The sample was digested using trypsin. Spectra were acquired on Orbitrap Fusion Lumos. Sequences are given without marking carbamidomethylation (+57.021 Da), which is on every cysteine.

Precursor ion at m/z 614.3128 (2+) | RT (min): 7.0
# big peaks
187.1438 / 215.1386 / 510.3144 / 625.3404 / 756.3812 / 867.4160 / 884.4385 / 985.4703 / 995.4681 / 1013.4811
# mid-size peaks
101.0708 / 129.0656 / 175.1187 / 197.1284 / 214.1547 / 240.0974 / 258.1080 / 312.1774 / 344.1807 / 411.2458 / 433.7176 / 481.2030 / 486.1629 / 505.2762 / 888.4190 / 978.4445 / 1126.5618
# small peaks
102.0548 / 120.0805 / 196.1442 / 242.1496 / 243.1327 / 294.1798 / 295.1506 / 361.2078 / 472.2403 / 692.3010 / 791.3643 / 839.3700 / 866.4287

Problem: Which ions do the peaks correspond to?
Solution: {"175.1187": "y1 +R", "312.1774": "y2 +H", "411.2458": "y3 +V", "510.3144": "y4 +V", "625.3404": "y5 +D", "756.3812": "y6 +M", "884.4385": "y7 +Q", "1013.4811": "y8 +E", "1126.5618": "y9 +L", "215.1386": "b2 +TL", "344.1807": "b3 +E", "472.2403": "b4 +Q", "295.1506": "y2-NH3", "866.4287": "y7-H2O", "867.4160": "y7-NH3", "433.7176": "y7-H2O²⁺", "995.4681": "y8-H2O", "197.1284": "b2-H2O", "187.1438": "a2", "240.0974": "int(EQ-H2O)", "243.1327": "int(LE)", "258.1080": "int(EQ)", "101.0708": "Imm-Q", "102.0548": "Imm-E"}

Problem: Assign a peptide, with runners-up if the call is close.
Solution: TLEQMDVVHR
Confidence: high, 99%

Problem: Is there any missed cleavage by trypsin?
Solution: No.

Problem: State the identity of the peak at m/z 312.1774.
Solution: The peak at m/z 312.1774 is assigned to y2, which represents the last 2 residues (HR), charge 1+.

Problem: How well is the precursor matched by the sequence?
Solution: Using the theoretical m/z of 614.3112, one obtains an error of +2.7 ppm.

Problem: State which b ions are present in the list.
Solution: b2, b3 and b4.